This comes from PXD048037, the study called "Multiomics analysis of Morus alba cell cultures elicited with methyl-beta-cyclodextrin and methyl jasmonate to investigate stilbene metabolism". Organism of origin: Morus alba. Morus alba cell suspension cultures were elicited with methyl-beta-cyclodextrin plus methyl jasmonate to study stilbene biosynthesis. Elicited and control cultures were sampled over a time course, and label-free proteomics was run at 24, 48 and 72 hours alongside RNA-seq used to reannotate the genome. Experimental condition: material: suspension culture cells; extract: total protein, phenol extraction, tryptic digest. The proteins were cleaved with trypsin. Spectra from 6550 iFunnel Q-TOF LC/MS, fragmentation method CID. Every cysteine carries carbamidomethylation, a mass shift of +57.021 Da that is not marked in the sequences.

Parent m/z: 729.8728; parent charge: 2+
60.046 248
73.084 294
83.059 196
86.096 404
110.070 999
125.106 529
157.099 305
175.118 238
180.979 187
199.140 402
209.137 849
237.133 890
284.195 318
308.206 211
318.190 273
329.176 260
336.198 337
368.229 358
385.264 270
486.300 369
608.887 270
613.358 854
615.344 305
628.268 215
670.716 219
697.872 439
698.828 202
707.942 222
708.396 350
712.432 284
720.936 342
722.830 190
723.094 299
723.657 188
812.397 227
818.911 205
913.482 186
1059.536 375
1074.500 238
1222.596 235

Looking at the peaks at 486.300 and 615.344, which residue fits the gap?
Observed 129.044, residue mass 129.043, matched to glutamate (E).

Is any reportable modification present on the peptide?
Yes, modified as follows: oxidation on M5.

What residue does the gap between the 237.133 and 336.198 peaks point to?
The spacing of 99.065 matches valine (V), whose residue mass is 99.068.

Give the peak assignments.
175.118 is y1, 486.300 is y4, 615.344 is y5, 1222.596 is y10, 237.133 is b2, 336.198 is b3, 1074.500 is b9, 368.229 is y3-NH3, 812.397 is y7-NH3, 1059.536 is y9-CH4SO, 318.190 is b3-H2O, 209.137 is a2, 308.206 is a3, 697.872 is p-CH4SO 2+, 86.096 is imm. L/I, 110.070 is imm. H

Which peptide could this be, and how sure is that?
HVVFM[Oxidation]VDETPIR, probability 99%

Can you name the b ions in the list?
b2, b3 and b9.

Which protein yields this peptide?
Xyloglucan endotransglucosylase/hydrolase (L484_018309, W9S2U9, Morus notabilis), residues 150 to 161.

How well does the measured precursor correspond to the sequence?
The calculated value is m/z 729.8741, and the resulting error is -1.8 ppm.

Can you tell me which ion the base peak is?
The peak at m/z 110.070 comes from imm. H, that is, the immonium ion of histidine.